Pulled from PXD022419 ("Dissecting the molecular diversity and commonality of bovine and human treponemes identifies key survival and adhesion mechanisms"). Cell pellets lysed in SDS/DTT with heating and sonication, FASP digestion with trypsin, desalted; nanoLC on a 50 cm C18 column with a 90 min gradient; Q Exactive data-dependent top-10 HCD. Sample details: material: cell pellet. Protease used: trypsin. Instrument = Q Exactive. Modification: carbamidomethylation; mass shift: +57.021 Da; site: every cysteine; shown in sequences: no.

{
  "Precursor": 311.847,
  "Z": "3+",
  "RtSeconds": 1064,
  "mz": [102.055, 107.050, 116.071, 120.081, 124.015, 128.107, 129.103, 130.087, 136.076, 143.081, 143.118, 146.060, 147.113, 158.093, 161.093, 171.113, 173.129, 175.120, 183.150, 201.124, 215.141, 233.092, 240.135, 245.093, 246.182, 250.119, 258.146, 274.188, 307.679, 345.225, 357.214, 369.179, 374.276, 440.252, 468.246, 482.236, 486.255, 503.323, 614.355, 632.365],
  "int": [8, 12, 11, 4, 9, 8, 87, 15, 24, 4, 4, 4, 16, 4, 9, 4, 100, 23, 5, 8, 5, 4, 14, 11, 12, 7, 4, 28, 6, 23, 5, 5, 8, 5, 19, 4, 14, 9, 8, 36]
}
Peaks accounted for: 147.113 [y1] | 246.182 [y2] | 374.276 [y3] | 503.323 [y4] | 632.365 [y5] | 129.103 [y1-H2O] | 130.087 [y1-NH3] | 614.355 [y5-H2O] | 307.679 [y5-H2O 2+] | 161.093 [a2] | 357.214 [internal EKV] | 486.255 [internal EEKV] | 102.055 [imm E]
Assignment: TSIEEKVK
Probability correct: 0.99
Lower-ranked matches: nothing close
Mods: none
Share of listed intensity explained: 40%
Cleavages seen: 5 of 7
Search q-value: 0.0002
Neutral mass: 932.519 Da
Stretches of unproven order: T1-I3